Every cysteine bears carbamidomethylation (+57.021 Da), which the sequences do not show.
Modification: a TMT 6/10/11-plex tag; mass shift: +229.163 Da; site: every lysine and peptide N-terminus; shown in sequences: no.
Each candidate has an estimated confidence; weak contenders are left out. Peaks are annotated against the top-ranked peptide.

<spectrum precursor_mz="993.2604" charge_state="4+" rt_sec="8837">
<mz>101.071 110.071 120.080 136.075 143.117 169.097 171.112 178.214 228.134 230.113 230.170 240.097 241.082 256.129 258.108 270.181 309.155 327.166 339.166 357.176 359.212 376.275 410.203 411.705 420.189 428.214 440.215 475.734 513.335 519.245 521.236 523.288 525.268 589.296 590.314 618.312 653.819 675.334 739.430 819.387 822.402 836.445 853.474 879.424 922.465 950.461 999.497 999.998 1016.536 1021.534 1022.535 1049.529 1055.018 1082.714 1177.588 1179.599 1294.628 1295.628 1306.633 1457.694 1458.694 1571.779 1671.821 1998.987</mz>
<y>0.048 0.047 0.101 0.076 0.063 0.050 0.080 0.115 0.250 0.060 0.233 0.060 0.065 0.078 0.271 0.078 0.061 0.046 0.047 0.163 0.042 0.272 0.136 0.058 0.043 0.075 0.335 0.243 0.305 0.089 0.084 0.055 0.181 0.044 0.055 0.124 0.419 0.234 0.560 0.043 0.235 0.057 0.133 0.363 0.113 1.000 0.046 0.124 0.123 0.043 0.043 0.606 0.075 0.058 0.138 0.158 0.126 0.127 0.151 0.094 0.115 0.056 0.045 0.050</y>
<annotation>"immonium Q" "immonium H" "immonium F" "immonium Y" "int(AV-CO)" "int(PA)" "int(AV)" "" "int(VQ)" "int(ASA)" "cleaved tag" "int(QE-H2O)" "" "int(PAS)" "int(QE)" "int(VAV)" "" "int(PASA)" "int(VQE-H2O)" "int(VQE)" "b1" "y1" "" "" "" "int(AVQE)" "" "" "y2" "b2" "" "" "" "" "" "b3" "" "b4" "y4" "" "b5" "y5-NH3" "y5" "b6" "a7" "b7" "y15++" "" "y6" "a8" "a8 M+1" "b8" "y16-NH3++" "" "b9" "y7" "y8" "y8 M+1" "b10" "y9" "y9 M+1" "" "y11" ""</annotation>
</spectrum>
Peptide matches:
1. ECVGFGAVQEVAVGLVQPASATLYDYYNPEHK, high
Mods: only the fixed ones
Elemental formula: C174[13C]8H275N41[15N]2O54S
Calculated monoisotopic mass: 3969.0024 Da
Share of listed intensity explained: 77%
Taxon: Felis catus
Stretches of unproven order: V11-Q17, P18-A21, T22-L23, P29-E30

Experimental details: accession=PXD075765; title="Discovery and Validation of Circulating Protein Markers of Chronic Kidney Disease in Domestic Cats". The sample was obtained from Felis catus. For digestion, trypsin was used. Measured on Orbitrap Fusion Lumos.